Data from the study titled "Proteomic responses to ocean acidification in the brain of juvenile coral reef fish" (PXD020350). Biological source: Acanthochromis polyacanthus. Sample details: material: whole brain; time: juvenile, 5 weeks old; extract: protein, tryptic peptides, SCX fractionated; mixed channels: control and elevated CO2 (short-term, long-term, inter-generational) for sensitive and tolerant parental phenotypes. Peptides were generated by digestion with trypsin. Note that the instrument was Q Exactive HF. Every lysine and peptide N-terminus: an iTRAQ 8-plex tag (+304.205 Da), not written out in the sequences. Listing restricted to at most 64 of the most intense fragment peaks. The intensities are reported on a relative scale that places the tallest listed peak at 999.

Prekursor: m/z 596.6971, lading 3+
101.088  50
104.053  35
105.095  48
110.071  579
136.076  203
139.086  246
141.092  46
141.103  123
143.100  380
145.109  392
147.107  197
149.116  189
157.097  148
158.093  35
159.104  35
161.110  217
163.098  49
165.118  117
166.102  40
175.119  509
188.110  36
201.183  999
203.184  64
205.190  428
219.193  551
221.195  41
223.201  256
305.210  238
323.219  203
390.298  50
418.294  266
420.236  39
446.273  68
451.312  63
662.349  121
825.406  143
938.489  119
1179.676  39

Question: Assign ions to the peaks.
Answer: 175.119 -> y1, 446.273 -> y4, 662.349 -> y6, 825.406 -> y7, 938.489 -> y8, 418.294 -> b1, 158.093 -> y1-NH3, 390.298 -> a1, 136.076 -> imm Y, 305.210 -> whole tag

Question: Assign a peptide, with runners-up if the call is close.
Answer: IKLYSESLAR
Confidence in the match: high
Next best: nothing close

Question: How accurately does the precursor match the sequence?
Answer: Against the calculated m/z of 596.6995, the error is -4.0 ppm.

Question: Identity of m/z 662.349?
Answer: The signal at m/z 662.349 is annotated y6: the last 6 residues (SESLAR), charge 1+.